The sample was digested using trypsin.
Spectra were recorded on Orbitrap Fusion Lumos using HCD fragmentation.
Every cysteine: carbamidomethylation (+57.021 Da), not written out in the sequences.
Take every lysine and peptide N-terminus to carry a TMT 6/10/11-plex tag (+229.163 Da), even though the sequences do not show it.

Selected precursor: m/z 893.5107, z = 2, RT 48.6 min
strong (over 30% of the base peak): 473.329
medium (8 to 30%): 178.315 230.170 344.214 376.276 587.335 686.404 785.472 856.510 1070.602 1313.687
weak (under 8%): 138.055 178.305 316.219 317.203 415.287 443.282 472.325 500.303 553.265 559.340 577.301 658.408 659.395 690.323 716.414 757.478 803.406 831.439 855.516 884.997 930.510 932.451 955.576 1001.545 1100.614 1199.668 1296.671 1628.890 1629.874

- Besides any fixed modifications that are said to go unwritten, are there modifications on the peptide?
  None to report.

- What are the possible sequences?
  NVGSVVAVDQDPK, probability 99%

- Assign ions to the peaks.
  y1 at 376.276; y2 at 473.329; y4 at 716.414; y5 at 831.439; y6 at 930.510; y7 at 1001.545; y8 at 1100.614; b1 at 344.214; b2 at 443.282; b3 at 500.303; b4 at 587.335; b5 at 686.404; b6 at 785.472; b7 at 856.510; b8 at 955.576; b9 at 1070.602; b11 at 1313.687; b11-NH3 at 1296.671; a1 at 316.219; a2 at 415.287; a4 at 559.340; a5 at 658.408; a6 at 757.478; prec-NH3 2+ at 884.997; tag ion at 230.170

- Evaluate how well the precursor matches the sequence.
  A theoretical m/z of 893.5092 puts the error at +1.7 ppm.

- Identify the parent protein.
  Photosystem I reaction center subunit IV A, chloroplastic (PSAE1, Q9S831), residues 99 to 111 (shared; other genes: 5).

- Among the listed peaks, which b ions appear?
  b1, b2, b3, b4, b5, b6, b7, b8, b9 and b11.